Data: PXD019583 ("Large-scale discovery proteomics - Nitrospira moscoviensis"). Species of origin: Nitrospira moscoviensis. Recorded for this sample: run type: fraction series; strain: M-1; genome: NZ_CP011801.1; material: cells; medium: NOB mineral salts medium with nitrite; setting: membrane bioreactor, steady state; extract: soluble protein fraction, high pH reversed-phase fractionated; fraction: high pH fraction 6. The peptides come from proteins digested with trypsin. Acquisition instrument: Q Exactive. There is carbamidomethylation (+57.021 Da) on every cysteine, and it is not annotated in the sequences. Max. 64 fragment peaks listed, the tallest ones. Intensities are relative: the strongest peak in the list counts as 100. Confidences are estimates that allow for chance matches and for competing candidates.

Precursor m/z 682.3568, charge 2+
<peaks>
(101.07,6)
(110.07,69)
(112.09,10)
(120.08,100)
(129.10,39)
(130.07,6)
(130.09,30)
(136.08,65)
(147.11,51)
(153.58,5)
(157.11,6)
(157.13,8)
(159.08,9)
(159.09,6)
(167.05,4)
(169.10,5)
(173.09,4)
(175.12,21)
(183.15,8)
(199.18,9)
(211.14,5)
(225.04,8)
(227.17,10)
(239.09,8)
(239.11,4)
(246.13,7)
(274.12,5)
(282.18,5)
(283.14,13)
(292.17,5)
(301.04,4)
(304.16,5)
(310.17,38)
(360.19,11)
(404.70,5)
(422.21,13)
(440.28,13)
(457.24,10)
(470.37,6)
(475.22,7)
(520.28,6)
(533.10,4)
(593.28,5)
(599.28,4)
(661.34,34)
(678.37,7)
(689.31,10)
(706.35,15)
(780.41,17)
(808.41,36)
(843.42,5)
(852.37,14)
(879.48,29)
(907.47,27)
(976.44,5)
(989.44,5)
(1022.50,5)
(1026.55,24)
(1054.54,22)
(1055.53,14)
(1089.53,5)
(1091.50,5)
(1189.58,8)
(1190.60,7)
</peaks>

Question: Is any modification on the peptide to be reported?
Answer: No, there is none to report.

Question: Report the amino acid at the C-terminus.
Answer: K, that is, lysine.

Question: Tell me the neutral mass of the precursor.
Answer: 1362.699 Da, i.e. (m/z − 1.00728) × 2.

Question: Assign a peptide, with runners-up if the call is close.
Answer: RQYVNFVFYK, probability 99%

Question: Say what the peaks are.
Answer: 120.08 immonium F, 136.08 immonium Y, 147.11 y1, 129.10 y1-H2O, 310.17 y2, 808.41 b6, 661.34 b5, 130.09 y1-NH3, 879.48 a7, 907.47 b7, 1026.55 a8, 1054.54 b8, 780.41 a6, 457.24 y3, 112.09 immonium R-NH3, 101.07 immonium Q, 292.17 y2-H2O, 404.70 b6^2+

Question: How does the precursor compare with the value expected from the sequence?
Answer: The mass error is -6.9 ppm, as the calculated m/z is 682.3615.

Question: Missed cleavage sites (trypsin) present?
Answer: The missed-cleavage count is 1, with no cut after R1.

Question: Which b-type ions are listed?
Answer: b5, b6, b7 and b8.